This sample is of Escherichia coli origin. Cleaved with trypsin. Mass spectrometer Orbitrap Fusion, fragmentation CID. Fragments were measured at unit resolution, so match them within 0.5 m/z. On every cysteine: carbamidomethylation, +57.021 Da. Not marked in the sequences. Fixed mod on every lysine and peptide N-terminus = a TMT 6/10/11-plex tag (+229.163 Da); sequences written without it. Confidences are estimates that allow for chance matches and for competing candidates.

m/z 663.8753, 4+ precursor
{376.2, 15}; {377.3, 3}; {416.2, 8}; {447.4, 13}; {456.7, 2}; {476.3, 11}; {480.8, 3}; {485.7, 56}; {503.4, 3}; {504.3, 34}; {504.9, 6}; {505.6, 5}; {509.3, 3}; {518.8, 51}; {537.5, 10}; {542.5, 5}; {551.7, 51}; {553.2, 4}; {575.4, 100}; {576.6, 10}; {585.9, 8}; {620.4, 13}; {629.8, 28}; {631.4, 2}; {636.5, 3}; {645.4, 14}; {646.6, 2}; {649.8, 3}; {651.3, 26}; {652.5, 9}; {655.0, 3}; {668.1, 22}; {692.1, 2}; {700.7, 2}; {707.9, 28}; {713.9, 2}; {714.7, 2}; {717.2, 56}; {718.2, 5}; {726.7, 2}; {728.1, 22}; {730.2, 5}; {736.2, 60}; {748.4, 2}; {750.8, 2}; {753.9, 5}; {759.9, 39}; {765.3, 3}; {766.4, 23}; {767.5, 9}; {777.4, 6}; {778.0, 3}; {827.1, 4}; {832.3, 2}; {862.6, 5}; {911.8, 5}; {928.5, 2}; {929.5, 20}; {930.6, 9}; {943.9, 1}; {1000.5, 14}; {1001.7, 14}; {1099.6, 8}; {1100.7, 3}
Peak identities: 376.2 = y1; 447.4 = y2; 504.3 = y3; 651.3 = y4; 766.4 = y5; 929.5 = y6; 1000.5 = y7; 1099.6 = y8; 416.2 = b3^2; 480.8 = b4^2; 537.5 = b5^2; 585.9 = b6^2; 728.1 = b8^2; 485.7 = b8^3; 777.4 = b9^2; 518.8 = b9^3; 827.1 = b10^2; 551.7 = b10^3; 862.6 = b11^2; 575.4 = b11^3; 629.8 = b12^3; 717.2 = b14^3; 736.2 = b15^3; 759.9 = b16^3; 748.4 = y5-18; 668.1 = b13^3 or y10^2; 377.3 = y1 iso1; 652.5 = y4 iso1; 767.5 = y5 iso1; 930.6 = y6 iso1; 1100.7 = y8 iso1
Proposed peptides:
- KEDELPFHVVAYDFGAK (99%)
Modifications: only the fixed ones; Formula: C116[13C]12H193N24[15N]3O33; Monoisotopic mass: 2651.4568 Da; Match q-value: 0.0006; Taxon: Escherichia coli; Observed mass: 2651.472 Da; Stretches of unproven order: K1-D3, F7-H8